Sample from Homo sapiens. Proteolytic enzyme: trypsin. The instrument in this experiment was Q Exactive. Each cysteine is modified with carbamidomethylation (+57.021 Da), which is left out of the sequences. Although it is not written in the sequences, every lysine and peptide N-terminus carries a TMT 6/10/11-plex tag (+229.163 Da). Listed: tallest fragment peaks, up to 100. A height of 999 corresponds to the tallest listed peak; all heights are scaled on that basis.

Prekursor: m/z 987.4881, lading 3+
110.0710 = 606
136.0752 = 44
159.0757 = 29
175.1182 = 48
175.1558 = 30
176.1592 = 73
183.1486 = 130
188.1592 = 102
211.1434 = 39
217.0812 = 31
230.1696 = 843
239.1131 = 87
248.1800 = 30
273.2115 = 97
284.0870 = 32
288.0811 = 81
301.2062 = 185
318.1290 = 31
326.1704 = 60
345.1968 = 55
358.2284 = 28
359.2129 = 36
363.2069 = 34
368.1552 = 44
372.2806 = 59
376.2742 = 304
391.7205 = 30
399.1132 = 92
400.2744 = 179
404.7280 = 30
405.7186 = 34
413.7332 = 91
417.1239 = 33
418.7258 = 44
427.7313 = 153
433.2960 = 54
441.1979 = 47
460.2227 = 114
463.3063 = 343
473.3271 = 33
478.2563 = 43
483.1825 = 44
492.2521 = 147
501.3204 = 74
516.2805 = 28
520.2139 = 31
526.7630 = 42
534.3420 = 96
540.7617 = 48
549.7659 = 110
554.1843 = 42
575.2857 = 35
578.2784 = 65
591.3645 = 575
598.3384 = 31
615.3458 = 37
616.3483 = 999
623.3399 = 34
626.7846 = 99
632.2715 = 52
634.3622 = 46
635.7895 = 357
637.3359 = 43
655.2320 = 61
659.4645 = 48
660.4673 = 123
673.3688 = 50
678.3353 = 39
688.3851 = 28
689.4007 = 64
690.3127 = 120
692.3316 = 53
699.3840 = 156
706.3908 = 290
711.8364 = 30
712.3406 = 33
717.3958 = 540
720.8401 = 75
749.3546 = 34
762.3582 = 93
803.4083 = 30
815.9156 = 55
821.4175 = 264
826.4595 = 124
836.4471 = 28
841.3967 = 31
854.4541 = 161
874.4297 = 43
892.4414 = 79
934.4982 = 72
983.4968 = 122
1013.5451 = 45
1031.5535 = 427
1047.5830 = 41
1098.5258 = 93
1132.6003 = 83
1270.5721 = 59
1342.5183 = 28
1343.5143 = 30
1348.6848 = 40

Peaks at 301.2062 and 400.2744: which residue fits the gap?
The two peaks differ by 99.0682; this matches valine (V), residue mass 99.0684.

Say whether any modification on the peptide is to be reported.
Yes. On the peptide: deamidation on N8.

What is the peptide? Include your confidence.
AVTDTHEN(+0.98)GDLGTASETPLDDGASK - 99%

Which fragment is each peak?
376.2742 [y1+] | 463.3063 [y2+] | 534.3420 [y3+] | 591.3645 [y4+] | 706.3908 [y5+] | 821.4175 [y6+] | 934.4982 [y7+] | 1031.5535 [y8+] | 516.2805 [y8++] | 1132.6003 [y9+] | 1348.6848 [y11+] | 301.2062 [b1+] | 400.2744 [b2+] | 501.3204 [b3+] | 616.3483 [b4+] | 717.3958 [b5+] | 854.4541 [b6+] | 427.7313 [b6++] | 983.4968 [b7+] | 492.2521 [b7++] | 1098.5258 [b8+] | 549.7659 [b8++] | 578.2784 [b9++] | 1270.5721 [b10+] | 635.7895 [b10++] | 692.3316 [b11++] | 720.8401 [b12++] | 688.3851 [y5-H2O+] | 803.4083 [y6-H2O+] | 1013.5451 [y8-H2O+] | 598.3384 [b4-H2O+] | 699.3840 [b5-H2O+] | 836.4471 [b6-H2O+] | 418.7258 [b6-H2O++] | 540.7617 [b8-H2O++] | 626.7846 [b10-H2O++] | 711.8364 [b12-H2O++] | 762.3582 [b13-H2O++] | 841.3967 [b15-H2O++] | 273.2115 [a1+] | 372.2806 [a2+] | 473.3271 [a3+] | 689.4007 [a5+] | 826.4595 [a6+] | 159.0757 [int(GT)] | 183.1486 [int(PL-CO)] | 211.1434 [int(PL)] | 217.0812 [int(TD)] | 239.1131 [int(TH)] | 288.0811 [int(N(+0.98)GD)] | 318.1290 [int(TDT)] | 326.1704 [int(PLD)] | 368.1552 [int(THE)] | 417.1239 [int(EN(+0.98)GD)] | 441.1979 [int(PLDD)] | 483.1825 [int(DTHE)] | 110.0710 [Imm-H] | 230.1696 [tag ion] | 712.3406 [b12-H2O++ M+1]

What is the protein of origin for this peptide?
Golgi-associated PDZ and coiled-coil motif-containing protein (GOPC, Q9HD26), residues 425 to 449.